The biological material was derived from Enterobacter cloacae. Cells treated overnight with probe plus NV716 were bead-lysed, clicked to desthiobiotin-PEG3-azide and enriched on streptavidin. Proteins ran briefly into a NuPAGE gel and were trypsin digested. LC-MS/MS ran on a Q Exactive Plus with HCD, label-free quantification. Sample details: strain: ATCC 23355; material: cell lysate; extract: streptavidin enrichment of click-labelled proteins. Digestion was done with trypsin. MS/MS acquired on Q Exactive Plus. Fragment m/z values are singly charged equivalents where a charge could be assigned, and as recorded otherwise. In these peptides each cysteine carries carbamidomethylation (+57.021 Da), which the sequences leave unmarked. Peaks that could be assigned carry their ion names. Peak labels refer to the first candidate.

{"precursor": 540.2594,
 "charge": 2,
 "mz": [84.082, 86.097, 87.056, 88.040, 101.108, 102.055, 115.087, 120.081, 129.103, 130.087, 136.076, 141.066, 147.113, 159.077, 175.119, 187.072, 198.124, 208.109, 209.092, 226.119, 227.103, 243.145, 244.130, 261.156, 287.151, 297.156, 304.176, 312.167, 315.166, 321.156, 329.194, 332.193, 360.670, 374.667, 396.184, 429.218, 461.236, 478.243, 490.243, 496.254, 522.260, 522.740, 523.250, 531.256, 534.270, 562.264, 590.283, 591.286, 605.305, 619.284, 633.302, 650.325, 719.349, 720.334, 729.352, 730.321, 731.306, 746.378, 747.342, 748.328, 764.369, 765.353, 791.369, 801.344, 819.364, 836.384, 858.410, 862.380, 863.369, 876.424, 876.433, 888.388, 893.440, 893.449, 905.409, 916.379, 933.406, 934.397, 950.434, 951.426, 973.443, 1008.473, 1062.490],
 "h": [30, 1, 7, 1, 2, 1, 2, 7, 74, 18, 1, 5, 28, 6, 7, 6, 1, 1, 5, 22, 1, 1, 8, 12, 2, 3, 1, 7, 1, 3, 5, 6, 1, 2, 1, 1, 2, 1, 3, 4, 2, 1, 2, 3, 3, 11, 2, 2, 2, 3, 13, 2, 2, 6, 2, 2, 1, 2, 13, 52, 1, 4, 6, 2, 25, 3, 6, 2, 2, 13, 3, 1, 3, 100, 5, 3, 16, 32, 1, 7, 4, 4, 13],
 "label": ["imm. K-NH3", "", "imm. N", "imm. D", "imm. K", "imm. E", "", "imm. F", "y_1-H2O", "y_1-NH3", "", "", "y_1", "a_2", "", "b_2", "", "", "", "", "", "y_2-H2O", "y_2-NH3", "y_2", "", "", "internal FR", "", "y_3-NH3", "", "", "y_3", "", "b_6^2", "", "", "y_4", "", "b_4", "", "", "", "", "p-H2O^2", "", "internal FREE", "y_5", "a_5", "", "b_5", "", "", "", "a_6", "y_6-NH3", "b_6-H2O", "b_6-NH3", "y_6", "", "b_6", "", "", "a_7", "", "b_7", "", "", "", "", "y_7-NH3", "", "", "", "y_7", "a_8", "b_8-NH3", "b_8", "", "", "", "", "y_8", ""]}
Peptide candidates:
- ADFREEANK, 0.99
Modifications: none; Elemental formula: C45H70N14O17; Calculated mass: 1078.5043 Da; Mass error: -0.1 ppm; Explained intensity: 71%; Residues whose order the peaks leave open: none